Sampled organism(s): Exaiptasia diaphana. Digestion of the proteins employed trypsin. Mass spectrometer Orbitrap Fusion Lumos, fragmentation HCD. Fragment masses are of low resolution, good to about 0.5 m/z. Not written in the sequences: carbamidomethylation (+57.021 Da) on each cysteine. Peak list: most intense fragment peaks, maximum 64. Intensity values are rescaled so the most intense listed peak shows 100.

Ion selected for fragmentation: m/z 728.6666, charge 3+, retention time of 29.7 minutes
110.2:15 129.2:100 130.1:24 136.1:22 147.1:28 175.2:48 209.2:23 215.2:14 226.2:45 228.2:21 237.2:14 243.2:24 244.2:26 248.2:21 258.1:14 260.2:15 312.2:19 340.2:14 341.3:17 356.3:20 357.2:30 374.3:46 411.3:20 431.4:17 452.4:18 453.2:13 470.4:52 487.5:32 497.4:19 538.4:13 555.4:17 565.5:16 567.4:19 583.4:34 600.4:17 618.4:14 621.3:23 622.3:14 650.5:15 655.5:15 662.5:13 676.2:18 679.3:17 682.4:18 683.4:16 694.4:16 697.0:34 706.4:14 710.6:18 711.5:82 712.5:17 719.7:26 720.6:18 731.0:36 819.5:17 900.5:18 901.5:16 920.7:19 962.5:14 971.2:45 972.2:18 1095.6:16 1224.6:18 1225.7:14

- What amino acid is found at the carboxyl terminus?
  Lysine [K].

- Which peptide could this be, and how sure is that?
  DKTDTYHVEFEHDGVYTK
Certainty: 99%

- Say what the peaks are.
  110.2: imm H, 129.2: y(1)-18, 136.1: imm Y, 147.1: y(1), 226.2: b(2)-18, 244.2: b(2), 248.2: y(2), 411.3: y(3), 431.4: b(7)(2+), 567.4: y(5), 662.5: y(11)(2+), 682.4: y(6), 706.4: b(6)-18, 731.0: y(12)(2+), 819.5: y(7), 920.7: y(15)(2+), 971.2: y(16)(2+), 1095.6: y(9), 1224.6: y(10), 1225.7: y(10) iso1

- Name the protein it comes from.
  C2 domain-containing protein (A0A913Y428), residues 123 to 140 (not unique: other genes encoding it, 3).

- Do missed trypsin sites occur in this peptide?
  The chain stayed uncut after K2, which makes 1.

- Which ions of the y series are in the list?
  y1, y2, y3, y5, y6, y7, y9, y10, y11, y12, y15 and y16.

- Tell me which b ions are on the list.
  b2 and b7.